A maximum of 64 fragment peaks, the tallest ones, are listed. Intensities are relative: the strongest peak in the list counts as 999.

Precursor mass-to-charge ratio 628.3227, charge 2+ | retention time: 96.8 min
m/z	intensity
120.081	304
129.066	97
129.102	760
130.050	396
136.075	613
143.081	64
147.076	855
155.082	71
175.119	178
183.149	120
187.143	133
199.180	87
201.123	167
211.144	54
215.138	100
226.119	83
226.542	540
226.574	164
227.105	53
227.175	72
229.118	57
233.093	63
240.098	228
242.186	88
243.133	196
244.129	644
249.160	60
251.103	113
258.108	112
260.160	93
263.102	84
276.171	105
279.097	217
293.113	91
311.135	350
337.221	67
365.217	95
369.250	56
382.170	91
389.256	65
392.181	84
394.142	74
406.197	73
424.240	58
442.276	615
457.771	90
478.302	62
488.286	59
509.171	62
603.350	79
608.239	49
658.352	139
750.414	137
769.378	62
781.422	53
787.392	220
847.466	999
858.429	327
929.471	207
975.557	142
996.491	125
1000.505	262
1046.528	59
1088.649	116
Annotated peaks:
| m/z | ion |
|---|---|
| 147.076 | y1 +Q |
| 260.160 | y2 +L |
| 276.171 | b2 +FK |
| 389.256 | b3 +I |
| 603.350 | b5 +VD |
| 750.414 | b6 +F |
| 996.491 | b8 +MD |
| 129.066 | y1-H2O |
| 130.050 | y1-NH3 |
| 243.133 | y2-NH3 |
| 120.081 | imm. F |
Call: FKIVDFMDLQ (0.99)
Mods: none
Calculated monoisotopic mass: 1254.6318 Da
Precursor mass error: -0.8 ppm
Share of listed intensity explained: 21%
Cleavages seen: 6 of 9
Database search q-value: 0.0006
From protein: Type II secretory pathway, component PulD (Ferpe_1676, H9UDZ1)
Protein positions: 1205-1214
Neutral mass: 1254.631 Da
Order taken from the database: F1-K2, V4-D5, M7-D8

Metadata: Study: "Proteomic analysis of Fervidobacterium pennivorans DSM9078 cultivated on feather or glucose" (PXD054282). This one is from Fervidobacterium pennivorans DSM 9078. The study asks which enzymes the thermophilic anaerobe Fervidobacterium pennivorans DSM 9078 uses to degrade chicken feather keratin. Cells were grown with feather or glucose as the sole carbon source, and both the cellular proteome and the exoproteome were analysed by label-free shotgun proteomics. The peptides result from digestion with trypsin. Note that the instrument was Orbitrap Exploris 480.